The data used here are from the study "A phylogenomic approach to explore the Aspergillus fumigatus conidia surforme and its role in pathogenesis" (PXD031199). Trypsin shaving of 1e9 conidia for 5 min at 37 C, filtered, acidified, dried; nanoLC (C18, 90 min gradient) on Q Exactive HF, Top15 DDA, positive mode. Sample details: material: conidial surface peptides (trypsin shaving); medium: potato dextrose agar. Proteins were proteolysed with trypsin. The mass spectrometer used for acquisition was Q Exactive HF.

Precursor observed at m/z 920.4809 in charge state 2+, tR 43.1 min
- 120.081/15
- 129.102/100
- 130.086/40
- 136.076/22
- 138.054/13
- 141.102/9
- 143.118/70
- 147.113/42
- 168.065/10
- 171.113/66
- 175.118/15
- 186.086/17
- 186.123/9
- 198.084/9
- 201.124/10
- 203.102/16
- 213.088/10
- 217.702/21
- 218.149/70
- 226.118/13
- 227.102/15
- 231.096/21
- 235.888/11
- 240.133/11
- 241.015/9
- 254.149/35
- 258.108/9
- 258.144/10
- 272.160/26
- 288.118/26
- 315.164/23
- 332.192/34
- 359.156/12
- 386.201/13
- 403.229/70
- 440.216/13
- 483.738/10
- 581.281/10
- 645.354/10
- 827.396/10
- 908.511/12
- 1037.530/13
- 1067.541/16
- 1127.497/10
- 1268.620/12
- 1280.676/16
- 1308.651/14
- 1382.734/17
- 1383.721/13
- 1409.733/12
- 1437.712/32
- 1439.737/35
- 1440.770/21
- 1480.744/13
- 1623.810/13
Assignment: AVTEGPAAVRDQLEANAK [confident]
Chemical formula: C77H130N24O28
Explained intensity: 64%
Stretches of unproven order: A1-V2, E4-G5, P6-D11, L13-E14
Peak labels:
- 120.081/15 none
- 129.102/100 y1-18
- 130.086/40 y1-17
- 136.076/22 none
- 138.054/13 none
- 141.102/9 none
- 143.118/70 a2
- 147.113/42 y1
- 168.065/10 none
- 171.113/66 b2
- 175.118/15 none
- 186.086/17 int. AN
- 186.123/9 none
- 198.084/9 none
- 201.124/10 y2-17
- 203.102/16 int. TE-28
- 213.088/10 int. TE-18
- 217.702/21 none
- 218.149/70 y2
- 226.118/13 int. GPA
- 227.102/15 none
- 231.096/21 int. TE
- 235.888/11 none
- 240.133/11 int. PAA
- 241.015/9 none
- 254.149/35 b3-18
- 258.108/9 none
- 258.144/10 none
- 272.160/26 b3
- 288.118/26 int. TEG
- 315.164/23 y3-17
- 332.192/34 y3
- 359.156/12 none
- 386.201/13 y4-17
- 403.229/70 y4
- 440.216/13 b5-18
- 483.738/10 none
- 581.281/10 none
- 645.354/10 y6
- 827.396/10 none
- 908.511/12 none
- 1037.530/13 none
- 1067.541/16 b11
- 1127.497/10 none
- 1268.620/12 none
- 1280.676/16 none
- 1308.651/14 none
- 1382.734/17 y13
- 1383.721/13 none
- 1409.733/12 none
- 1437.712/32 none
- 1439.737/35 none
- 1440.770/21 none
- 1480.744/13 none
- 1623.810/13 none